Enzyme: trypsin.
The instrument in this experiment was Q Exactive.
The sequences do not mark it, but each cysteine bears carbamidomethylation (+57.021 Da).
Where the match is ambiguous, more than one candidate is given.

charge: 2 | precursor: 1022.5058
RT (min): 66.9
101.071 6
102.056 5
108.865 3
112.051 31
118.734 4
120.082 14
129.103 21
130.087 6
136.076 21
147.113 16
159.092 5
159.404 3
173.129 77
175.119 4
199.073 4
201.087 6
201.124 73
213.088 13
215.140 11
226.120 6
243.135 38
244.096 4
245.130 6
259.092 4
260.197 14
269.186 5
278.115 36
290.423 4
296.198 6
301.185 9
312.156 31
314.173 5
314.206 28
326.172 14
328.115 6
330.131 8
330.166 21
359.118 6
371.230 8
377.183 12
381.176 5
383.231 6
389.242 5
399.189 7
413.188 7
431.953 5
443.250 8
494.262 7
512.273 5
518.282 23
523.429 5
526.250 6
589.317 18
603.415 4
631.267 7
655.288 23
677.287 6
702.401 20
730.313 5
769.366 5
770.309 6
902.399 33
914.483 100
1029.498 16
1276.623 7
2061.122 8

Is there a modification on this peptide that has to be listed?
No modifications to list.

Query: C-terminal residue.
Residue: lysine (K).

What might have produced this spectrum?
#1 SIIESLEDQDPDLAEEIK, confident, 99%

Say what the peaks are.
147.113  y1
260.197  y2
389.242  y3
518.282  y4
589.317  y5
702.401  y6
914.483  y8
1029.498  y9
201.124  b2
314.206  b3
443.250  b4
129.103  y1-H2O
130.087  y1-NH3
371.230  y3-H2O
296.198  b3-H2O
512.273  b5-H2O
173.129  a2
201.087  int(AE)
213.088  int(DP)
215.140  int(IE-CO)
243.135  int(IE)
259.092  int(EE)
312.156  int(IES-H2O)
314.173  int(LAE)
326.172  int(PDL)
328.115  int(DPD)
330.131  int(AEE)
330.166  int(IES)
359.118  int(DQD)
526.250  int(PDLAE)
655.288  int(PDLAEE)
101.071  immonium Q
102.056  immonium E

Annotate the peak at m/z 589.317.
Ion: y5. m/z: 589.317. Corresponds to the last 5 residues (AEEIK), charge 1+.

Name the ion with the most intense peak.
m/z 914.483 = y8; the last 8 residues (PDLAEEIK), charge 1+.

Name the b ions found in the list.
b2, b3 and b4.